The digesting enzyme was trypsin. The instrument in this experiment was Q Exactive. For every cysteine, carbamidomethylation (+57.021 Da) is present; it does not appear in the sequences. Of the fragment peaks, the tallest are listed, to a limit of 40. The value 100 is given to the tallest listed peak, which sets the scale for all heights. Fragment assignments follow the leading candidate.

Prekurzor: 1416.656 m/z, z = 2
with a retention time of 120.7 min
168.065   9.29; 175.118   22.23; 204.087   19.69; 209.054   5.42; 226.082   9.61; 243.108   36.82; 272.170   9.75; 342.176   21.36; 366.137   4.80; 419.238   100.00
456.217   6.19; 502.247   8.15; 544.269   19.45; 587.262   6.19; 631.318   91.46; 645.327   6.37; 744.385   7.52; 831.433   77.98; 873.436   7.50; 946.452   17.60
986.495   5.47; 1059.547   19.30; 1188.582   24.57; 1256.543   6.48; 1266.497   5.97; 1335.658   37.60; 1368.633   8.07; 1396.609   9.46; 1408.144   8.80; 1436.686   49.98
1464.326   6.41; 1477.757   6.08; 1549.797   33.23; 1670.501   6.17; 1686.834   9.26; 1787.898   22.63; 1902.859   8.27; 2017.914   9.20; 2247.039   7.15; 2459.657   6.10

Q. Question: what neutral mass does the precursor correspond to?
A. 2831.297 Da; that is (m/z − 1.00728) times 2.

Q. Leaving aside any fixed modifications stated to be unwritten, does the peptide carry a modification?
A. No, none to report.

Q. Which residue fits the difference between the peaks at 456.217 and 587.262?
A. Gap of 131.045 observed, consistent with residue mass 131.040 for methionine (M).

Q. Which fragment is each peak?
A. 175.118 -> y1 | 226.082 -> b2-NH3 | 243.108 -> b2 | 272.170 -> y2 | 342.176 -> b3 | 419.238 -> y3 | 456.217 -> b4 | 587.262 -> b5 | 631.318 -> y5 | 831.433 -> y7 | 946.452 -> y8 | 1059.547 -> y9 | 1188.582 -> y10 | 1266.497 -> b11-NH3 | 1335.658 -> y11 | 1396.609 -> b12 | 1408.144 -> precursor-NH3 2+ | 1436.686 -> y12 | 1549.797 -> y13 | 1686.834 -> y14 | 1787.898 -> y15 | 2017.914 -> y17

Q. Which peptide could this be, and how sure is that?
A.
* NQVNMDIDDTHLTFEIDSIPDFPR [0.99]

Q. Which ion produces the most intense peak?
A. Peak at m/z 419.238, assigned y3: the last 3 residues (FPR), charge 1+.

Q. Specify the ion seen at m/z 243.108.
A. The peak at m/z 243.108 is b2: the first 2 residues (NQ), charge 1+.